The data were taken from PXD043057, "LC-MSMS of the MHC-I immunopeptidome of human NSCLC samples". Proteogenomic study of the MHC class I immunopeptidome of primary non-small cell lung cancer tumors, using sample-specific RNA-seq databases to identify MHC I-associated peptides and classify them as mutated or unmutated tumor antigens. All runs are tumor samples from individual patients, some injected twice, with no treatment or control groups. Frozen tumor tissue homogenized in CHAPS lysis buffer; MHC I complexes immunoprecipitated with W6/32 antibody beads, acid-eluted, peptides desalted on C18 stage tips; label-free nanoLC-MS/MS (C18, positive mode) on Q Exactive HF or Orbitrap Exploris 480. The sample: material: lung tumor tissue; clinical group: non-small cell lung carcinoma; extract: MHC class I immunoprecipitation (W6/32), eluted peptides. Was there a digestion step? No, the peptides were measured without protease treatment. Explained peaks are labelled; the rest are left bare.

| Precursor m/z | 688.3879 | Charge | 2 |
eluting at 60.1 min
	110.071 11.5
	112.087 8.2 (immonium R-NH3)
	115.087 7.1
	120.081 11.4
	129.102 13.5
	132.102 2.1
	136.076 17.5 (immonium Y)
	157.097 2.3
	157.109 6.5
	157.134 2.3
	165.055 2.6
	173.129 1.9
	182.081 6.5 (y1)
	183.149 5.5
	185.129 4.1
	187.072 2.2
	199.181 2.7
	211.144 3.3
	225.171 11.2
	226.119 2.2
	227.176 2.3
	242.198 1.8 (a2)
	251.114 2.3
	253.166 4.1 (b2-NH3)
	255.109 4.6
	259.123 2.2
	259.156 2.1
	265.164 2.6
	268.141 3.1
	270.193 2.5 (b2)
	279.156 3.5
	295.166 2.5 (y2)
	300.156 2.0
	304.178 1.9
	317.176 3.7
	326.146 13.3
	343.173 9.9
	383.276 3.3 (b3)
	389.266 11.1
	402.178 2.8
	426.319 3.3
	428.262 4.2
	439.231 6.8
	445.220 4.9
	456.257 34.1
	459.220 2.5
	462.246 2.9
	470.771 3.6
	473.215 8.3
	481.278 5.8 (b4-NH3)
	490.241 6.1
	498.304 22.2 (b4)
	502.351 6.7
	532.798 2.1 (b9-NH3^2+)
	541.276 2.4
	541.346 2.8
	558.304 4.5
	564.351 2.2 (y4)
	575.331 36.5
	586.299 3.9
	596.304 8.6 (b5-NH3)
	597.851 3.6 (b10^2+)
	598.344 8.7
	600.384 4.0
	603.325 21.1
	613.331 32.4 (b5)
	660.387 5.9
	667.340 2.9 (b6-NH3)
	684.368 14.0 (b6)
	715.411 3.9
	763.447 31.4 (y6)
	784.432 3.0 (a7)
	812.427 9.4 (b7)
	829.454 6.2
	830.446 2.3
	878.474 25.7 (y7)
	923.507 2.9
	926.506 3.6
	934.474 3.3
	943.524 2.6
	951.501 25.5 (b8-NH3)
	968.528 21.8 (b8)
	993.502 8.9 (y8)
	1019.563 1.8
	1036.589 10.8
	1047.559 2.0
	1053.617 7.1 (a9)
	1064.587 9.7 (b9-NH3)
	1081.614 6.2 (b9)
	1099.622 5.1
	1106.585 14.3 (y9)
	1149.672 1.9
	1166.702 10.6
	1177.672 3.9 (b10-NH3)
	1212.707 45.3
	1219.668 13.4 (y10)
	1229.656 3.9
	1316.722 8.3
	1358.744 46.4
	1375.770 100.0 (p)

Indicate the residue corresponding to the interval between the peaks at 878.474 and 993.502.
gap=115.028; residue=aspartate (D); residue mass=115.027

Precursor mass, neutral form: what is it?
Multiplying (m/z − 1.00728) by 2 gives a neutral mass of 1374.761 Da.

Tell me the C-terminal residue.
Y (tyrosine).

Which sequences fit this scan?
RLLDDAQRLLY
Confidence in the match: very high